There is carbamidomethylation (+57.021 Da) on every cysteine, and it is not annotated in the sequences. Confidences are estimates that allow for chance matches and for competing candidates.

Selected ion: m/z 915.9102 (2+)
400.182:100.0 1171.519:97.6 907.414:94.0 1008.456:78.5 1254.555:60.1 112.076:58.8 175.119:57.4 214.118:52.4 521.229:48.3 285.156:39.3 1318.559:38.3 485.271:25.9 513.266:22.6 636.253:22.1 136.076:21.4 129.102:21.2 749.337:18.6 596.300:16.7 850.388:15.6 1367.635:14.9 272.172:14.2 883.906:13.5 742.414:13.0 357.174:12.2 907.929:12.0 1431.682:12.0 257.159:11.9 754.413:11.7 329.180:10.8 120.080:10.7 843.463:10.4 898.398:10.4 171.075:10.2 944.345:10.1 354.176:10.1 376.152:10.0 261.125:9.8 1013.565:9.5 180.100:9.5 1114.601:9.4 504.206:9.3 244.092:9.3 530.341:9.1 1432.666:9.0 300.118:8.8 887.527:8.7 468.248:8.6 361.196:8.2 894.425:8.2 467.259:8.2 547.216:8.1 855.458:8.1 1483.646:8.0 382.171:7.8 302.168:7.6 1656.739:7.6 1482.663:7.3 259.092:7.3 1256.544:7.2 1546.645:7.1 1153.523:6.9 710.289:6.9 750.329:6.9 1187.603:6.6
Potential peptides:
1) K[+27.9949]GADIM[+15.9949]YTGTLDCWR, probability 0.55
2) [+27.9949]-KGADIM[+15.9949]YTGTLDCWR, probability 0.30
Organism: Mus musculus
Ion assignments (first sequence):
  175.119 y_1+
  361.196 y_2+
  521.229 y_3+
  636.253 y_4+
  749.337 y_5+
  850.388 y_6+
  907.414 y_7+
  1008.456 y_8+
  1171.519 y_9+
  1318.559 y_10+
  214.118 b_2+
  285.156 b_3+
  400.182 b_4+
  513.266 b_5+
  504.206 y_3-NH3+
  1254.555 y_10-CH4SO+
  1367.635 y_11-CH4SO+
  1482.663 y_12-CH4SO+
  382.171 b_4-H2O+
  596.300 b_6-CH4SO+
  129.102 a_1+
  257.159 a_3+
  485.271 a_5+
  883.906 precursor-CH4SO++
  244.092 internal GAD
  261.125 internal IM[+15.9949]
  357.174 internal GADI
  376.152 internal DIM[+15.9949]
  136.076 imm Y

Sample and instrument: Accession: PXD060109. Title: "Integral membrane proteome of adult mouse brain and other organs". organism=Mus musculus. Conditions of this sample: genotype: wild type; material: skeletal muscle; extract: integral membrane fraction (carbonate-extracted); time: adult. Cleavage enzyme: trypsin.